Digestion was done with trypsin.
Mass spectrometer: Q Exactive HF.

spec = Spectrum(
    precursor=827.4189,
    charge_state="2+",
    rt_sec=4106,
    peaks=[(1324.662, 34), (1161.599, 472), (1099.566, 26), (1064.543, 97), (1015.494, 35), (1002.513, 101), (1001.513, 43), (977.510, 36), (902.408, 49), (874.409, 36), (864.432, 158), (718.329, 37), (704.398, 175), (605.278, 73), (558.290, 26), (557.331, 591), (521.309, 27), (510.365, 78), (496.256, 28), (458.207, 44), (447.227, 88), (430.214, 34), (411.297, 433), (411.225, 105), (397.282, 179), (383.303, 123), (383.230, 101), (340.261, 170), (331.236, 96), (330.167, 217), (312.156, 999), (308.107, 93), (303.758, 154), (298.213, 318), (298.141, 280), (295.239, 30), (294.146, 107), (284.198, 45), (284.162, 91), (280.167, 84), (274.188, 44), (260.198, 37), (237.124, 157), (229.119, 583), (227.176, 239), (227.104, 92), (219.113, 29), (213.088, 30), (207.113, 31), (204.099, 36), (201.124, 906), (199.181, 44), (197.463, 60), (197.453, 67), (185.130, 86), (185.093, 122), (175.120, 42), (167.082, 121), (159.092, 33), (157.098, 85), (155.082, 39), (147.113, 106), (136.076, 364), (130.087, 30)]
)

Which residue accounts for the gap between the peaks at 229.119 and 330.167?
It works out to 101.048, which fits threonine (T) (residue mass 101.048).

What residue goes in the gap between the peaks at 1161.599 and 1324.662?
The peaks are 163.063 apart, matching tyrosine (Y) with residue mass 163.063.

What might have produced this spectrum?
DLTYPSLC(+57.02)FPEAIK (99%)

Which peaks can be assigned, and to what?
y1-NH3: 130.087
immonium Y: 136.076
y1: 147.113
internal-PS-CO: 157.098
internal-PS-H2O: 167.082
internal-PS: 185.093
internal-AI: 185.130
a2: 201.124
internal-PE: 227.104
b2: 229.119
y2: 260.198
internal-PEA: 298.141
internal-C(+57.02)F: 308.107
b3-H2O: 312.156
b3: 330.167
y3: 331.236
internal-PEAI: 411.225
internal-PSLC(+57.02): 458.207
y5: 557.331
internal-PSLC(+57.02)F: 605.278
y6: 704.398
y7: 864.432
y8: 977.510
y9: 1064.543
y10: 1161.599
y11: 1324.662

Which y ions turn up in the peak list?
y1, y2, y3, y5, y6, y7, y8, y9, y10 and y11.